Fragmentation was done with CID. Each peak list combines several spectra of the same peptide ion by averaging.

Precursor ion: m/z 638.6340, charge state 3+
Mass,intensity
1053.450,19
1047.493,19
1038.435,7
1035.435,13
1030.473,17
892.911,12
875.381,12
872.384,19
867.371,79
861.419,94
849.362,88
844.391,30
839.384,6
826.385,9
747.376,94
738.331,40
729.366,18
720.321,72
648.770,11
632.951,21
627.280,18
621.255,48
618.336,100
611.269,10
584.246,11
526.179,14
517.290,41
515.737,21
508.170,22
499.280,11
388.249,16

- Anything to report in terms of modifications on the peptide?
  The answer is no.

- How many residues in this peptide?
  17 amino acid residues.

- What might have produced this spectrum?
  EGDSHLVEWNETEGAIK
Posterior probability: 99%

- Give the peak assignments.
  y4 388.249
y5-18 499.280
b5-18 508.170
y9-17^2 515.737
y5 517.290
b5 526.179
b10^2 584.246
y6 618.336
b6-18 621.255
precursor-17^3 632.951
b11^2 648.770
b7-18 720.321
y7-18 729.366
b7 738.331
y7 747.376
a8 839.384
y8-17 844.391
b8-18 849.362
y8 861.419
b8 867.371
b16-18^2 875.381
y16^2 892.911
y9-17 1030.473
b9-18 1035.435
y9 1047.493
b9 1053.450

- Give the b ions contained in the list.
  b5, b7, b8, b9, b10 and b11.

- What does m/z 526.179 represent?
  That peak, m/z 526.179, is b5: the first 5 residues (EGDSH), charge 1+.

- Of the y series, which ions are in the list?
  y4, y5, y6, y7, y8, y9 and y16.